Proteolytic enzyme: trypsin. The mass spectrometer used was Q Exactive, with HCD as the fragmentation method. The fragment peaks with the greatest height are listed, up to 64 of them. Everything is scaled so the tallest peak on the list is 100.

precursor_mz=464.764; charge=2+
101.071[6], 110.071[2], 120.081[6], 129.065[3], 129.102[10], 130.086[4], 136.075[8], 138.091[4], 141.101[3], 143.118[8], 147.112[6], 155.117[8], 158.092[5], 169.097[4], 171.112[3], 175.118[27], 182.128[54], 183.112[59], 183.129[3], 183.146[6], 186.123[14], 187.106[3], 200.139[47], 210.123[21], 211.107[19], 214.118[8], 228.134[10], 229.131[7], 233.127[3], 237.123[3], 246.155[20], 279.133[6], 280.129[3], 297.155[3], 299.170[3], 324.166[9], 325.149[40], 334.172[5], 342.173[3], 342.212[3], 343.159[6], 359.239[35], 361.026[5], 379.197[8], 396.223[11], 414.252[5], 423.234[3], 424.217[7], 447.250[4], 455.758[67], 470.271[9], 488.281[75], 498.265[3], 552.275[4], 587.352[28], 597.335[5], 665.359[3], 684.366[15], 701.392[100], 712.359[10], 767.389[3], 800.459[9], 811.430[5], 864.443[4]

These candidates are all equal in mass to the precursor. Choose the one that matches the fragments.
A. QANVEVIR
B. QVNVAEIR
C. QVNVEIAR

C - QVNVEIAR.

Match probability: 99%
Fragment ions:
a1 101.071
y1-NH3 158.092
y1 175.118
internal-VN-CO 186.123
a2 200.139
b2-H2O 210.123
b2-NH3 211.107
internal-VN 214.118
b2 228.134
y2-NH3 229.131
y2 246.155
b3-H2O 324.166
b3-NH3 325.149
b3 342.173
y3-NH3 342.212
internal-NVE 343.159
y3 359.239
b4-H2O 423.234
b4-NH3 424.217
precursor-H2O++ 455.758
y4-H2O 470.271
y4 488.281
b5-H2O 552.275
y5 587.352
b6-H2O 665.359
y6-NH3 684.366
y6 701.392
y7 800.459